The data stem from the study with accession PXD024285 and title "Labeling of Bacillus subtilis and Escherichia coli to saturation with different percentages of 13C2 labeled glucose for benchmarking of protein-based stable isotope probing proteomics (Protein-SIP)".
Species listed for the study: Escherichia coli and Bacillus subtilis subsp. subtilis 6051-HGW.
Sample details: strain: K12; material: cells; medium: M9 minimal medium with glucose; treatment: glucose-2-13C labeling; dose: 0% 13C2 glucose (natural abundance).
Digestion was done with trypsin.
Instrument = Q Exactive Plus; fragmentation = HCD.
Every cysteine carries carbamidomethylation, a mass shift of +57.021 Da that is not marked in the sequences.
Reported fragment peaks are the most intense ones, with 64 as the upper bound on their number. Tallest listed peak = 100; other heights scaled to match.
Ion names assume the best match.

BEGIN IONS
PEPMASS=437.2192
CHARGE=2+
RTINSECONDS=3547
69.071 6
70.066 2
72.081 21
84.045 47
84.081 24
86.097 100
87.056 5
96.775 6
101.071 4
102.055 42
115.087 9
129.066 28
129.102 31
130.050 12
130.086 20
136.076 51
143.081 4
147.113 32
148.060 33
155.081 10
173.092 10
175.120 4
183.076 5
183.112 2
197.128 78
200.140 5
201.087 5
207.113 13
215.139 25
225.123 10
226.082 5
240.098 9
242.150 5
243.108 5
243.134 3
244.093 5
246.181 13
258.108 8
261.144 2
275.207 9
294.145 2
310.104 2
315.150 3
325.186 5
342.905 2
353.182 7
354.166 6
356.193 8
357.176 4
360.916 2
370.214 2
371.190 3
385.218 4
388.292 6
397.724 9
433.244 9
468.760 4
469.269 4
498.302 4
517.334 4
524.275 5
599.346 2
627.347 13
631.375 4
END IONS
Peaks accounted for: 86.097 Imm-L/I | 84.045 Imm-E-18 | 102.055 a1 | 148.060 y1 | 130.050 y1-18 | 240.098 b2-18 | 356.193 internal-IQN | 258.108 b2 | 353.182 b3-18 | 354.166 b3-17 | 87.056 Imm-N | 357.176 y3-18 | 101.071 Imm-Q | 243.134 y2-18 | 371.190 b3 | 261.144 y2
Possible sequences:
  EQIQNIE 65%
  QEIQNIE 5%
Two adjacent residues could be the other way round.
Neutral mass: 872.424 Da